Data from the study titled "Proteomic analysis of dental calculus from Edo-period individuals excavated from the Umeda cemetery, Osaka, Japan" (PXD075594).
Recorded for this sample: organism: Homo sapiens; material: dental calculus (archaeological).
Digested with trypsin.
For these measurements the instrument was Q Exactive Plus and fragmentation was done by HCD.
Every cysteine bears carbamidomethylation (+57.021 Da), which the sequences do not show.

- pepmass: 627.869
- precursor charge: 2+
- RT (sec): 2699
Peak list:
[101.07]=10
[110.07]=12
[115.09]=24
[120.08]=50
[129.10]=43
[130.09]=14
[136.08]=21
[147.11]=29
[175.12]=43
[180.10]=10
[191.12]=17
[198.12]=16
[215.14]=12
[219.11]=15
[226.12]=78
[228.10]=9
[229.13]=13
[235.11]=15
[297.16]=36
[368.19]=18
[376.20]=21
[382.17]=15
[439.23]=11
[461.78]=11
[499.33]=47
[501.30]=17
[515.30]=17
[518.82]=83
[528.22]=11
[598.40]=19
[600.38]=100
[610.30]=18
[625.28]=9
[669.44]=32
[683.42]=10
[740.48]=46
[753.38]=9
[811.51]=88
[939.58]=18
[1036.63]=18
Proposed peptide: FAPQAAAVPVRK
Reliability: almost certain
Modified residues: none
Calculated mass: 1253.7244 Da
Intensity explained: 64%
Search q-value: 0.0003
Observed mass: 1253.723 Da
Residues the ladder does not order: F1-A2, P9-R11
Labelled peaks:
101.07 immonium Q
120.08 immonium F
129.10 y1-H2O
130.09 y1-NH3
147.11 y1
191.12 a2
198.12 PQ-CO internal
219.11 b2
226.12 PQ internal
297.16 APQ internal
368.19 APQA internal
439.23 PQAAA internal
461.78 y9-NH3^2
499.33 y4
518.82 y10^2
598.40 y5
669.44 y6
740.48 y7
811.51 y8
939.58 y9
1036.63 y10